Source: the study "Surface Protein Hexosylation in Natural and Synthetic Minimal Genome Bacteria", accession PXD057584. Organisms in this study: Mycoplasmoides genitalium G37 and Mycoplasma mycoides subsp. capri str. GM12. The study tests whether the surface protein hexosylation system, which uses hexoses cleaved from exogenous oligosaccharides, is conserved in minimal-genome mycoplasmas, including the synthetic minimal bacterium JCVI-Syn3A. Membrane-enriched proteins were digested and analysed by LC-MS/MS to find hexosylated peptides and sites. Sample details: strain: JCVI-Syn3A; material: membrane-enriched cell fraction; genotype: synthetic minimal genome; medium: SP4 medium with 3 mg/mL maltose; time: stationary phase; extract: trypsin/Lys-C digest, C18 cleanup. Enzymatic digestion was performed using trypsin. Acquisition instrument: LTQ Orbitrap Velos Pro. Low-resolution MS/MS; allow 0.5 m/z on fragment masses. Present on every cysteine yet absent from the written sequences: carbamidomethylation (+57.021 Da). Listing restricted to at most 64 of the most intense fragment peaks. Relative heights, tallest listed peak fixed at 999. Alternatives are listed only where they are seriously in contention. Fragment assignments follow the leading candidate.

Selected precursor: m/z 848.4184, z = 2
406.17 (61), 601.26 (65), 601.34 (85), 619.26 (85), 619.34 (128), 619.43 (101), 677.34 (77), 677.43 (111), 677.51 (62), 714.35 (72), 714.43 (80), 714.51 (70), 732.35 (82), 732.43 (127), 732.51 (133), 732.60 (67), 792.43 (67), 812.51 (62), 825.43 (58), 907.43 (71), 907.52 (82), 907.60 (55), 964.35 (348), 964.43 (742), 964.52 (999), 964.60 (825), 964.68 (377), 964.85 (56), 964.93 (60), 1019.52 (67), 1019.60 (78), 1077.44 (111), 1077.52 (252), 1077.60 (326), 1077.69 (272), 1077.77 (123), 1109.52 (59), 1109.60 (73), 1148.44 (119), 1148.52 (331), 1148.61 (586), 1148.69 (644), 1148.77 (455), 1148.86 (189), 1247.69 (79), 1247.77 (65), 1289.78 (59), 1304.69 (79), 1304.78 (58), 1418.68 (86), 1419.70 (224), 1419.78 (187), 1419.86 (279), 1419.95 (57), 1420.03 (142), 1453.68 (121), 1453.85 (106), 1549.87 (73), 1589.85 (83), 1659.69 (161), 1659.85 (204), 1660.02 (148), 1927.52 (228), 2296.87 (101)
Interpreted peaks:
y3: 406.17
y6: 677.43
y7: 792.43
y8: 907.52
y9: 964.52
y10: 1077.60
y11: 1148.69
y12: 1247.69
y13: 1304.69
y14: 1419.86
b6: 619.34
b7: 732.51
b10: 1019.60
b15: 1549.87
b6-H2O: 601.34
b7-H2O: 714.43
Proposed peptide: YIN(+0.98)GVAIGDDTGICVK
Confidence in the match: probable
Formula: C73H118N18O26S | Calculated mass: 1694.8185 Da | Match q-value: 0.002 | Protein match: dITP/XTP pyrophosphatase (MSC_0616, Q6MT00) | Measured neutral mass: 1694.822 Da